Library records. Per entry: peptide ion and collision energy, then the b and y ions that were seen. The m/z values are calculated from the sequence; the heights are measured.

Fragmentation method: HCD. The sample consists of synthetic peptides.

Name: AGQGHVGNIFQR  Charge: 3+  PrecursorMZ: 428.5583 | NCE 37
129.066	23	b2
175.119	37	y1
225.627	2	y3^2
303.178	31	y2
450.246	67	y3
485.764	7	y8^2
514.275	3	y9^2
550.273	6	b6
563.330	14	y4
578.305	2	y10^2
606.815	2	y11^2
607.295	4	b7
677.373	10	y5
721.338	13	b8
734.394	100	y6
833.463	59	y7
970.522	5	y8
1027.543	9	y9

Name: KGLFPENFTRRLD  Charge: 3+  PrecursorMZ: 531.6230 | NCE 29
186.124	3	b2
299.208	3	b3
446.276	5	b4
461.249	10	y7^2
574.296	34	y9^2
647.831	23	y10^2
672.372	2	b6
704.373	18	y11^2
732.883	100	y12^2

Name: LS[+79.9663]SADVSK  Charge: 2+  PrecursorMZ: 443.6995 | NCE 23
147.113	14	y1
234.145	24	y2
281.090	38	b2
303.658	1	y6^2
333.213	34	y3
439.159	2	b4
448.240	16	y4
519.277	21	y5
554.186	7	b5
606.309	100	y6
773.308	91	y7

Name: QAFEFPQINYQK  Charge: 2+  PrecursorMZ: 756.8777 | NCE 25
147.113	4	y1
200.103	19	b2
275.171	4	y2
347.171	15	b3
438.235	6	y3
445.740	12	y7^2
476.214	13	b4
519.274	10	y8^2
552.278	14	y4
623.282	8	b5
657.330	3	y10^2
665.362	6	y5
793.420	4	y6
890.473	100	y7
961.478	2	b8
1037.542	28	y8
1166.584	13	y9
1313.652	17	y10
1384.690	2	y11

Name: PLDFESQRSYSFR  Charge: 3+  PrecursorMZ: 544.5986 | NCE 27
175.119	2	y1
211.144	11	b2
326.171	6	b3
515.757	7	y8^2
580.278	6	y9^2
653.812	22	y10^2
659.315	1	y5
711.326	100	y11^2
767.868	49	y12^2

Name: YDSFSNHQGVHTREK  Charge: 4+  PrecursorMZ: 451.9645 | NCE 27
279.098	19	b2
335.685	7	y5^2
364.528	3	y9^3
366.130	2	b3
402.543	3	y10^3
413.730	5	y7^2
431.553	14	y11^3
477.759	5	y8^2
480.576	34	y12^3
509.587	83	y13^3
533.304	9	y4
546.289	17	y9^2
547.929	100	y14^3
603.310	15	y10^2
646.826	73	y11^2
670.363	8	y5
720.361	24	y12^2
826.453	4	y7
954.512	2	y8

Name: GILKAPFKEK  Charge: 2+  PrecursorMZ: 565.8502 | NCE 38
147.113	29	y1
171.113	37	b2
276.155	18	y2
284.197	8	b3
324.689	4	y5^2
404.250	27	y3
412.292	3	b4
424.255	9	y7^2
480.797	5	y8^2
483.329	29	b5
551.319	15	y4
648.372	100	y5
719.409	78	y6
727.450	4	b7
847.504	34	y7
960.588	19	y8
984.588	2	b9

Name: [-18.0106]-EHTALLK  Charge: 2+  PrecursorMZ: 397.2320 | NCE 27
147.113	81	y1
249.098	82	b2
260.197	43	y2
341.716	9	y6^2
350.146	40	b3
373.281	19	y3
421.183	100	b4
444.318	37	y4
534.267	74	b5
545.366	69	y5
647.351	7	b6

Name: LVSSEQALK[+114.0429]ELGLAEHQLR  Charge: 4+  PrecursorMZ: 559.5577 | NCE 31
175.119	16	y1
213.160	56	b2
277.164	7	y4^2
288.203	8	y2
300.192	3	b3
341.685	3	y5^2
377.204	11	y6^2
416.262	12	y3
433.746	12	y7^2
462.257	34	y8^2
469.928	8	y11^3
507.623	7	y12^3
518.799	14	y9^2
531.302	4	y13^3
553.320	25	y4
573.988	6	y14^3
583.320	34	y10^2
600.317	3	b10^2
617.002	13	y15^3
646.013	25	y16^3
675.024	100	y17^3
682.363	28	y5
704.389	60	y11^2
708.047	17	y18^3
753.400	38	y6
760.931	54	y12^2
796.449	76	y13^2
860.479	38	y14^2
866.484	11	y7
923.506	39	y8
925.000	20	y15^2
968.516	15	y16^2
1012.032	5	y17^2
1036.590	11	y9
1165.632	9	y10

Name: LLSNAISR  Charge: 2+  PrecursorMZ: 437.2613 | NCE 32
175.119	10	y1
227.175	13	b2
262.151	7	y2
314.207	1	b3
375.235	7	y3
428.250	1	b4
446.272	14	y4
560.315	12	y5
647.347	100	y6
760.431	17	y7

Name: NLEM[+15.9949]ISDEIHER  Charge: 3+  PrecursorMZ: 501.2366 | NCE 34
175.119	24	y1
221.114	12	y3^2
228.134	26	b2
277.656	9	y4^2
304.162	28	y2
342.177	4	y5^2
357.177	10	b3
399.691	9	y6^2
441.220	66	y3
443.207	38	y7^2
499.749	20	y8^2
504.212	3	b4
554.305	31	y4
573.266	13	y9^2
637.788	4	y10^2
683.347	32	y5
798.374	35	y6
885.406	100	y7
998.490	36	y8

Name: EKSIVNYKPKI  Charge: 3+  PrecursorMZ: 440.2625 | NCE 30
132.102	55	y1
173.092	4	b3^2
243.176	3	y4^2
258.145	10	b2
260.197	24	y2
324.708	10	y5^2
345.177	7	b3
357.250	100	y3
381.729	12	y6^2
431.263	46	y7^2
458.261	11	b4
485.345	29	y4
487.805	9	y8^2
531.321	30	y9^2
594.343	49	b10^2
595.369	12	y10^2
648.408	30	y5
762.451	47	y6
861.519	63	y7

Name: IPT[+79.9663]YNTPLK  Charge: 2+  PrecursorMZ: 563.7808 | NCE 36
147.113	48	y1
211.144	21	b2
260.197	15	y2
357.250	100	y3
392.158	6	b3
507.239	60	y8^2
572.340	29	y5
669.264	2	b5
735.404	53	y6
770.312	3	b6
1013.470	2	y8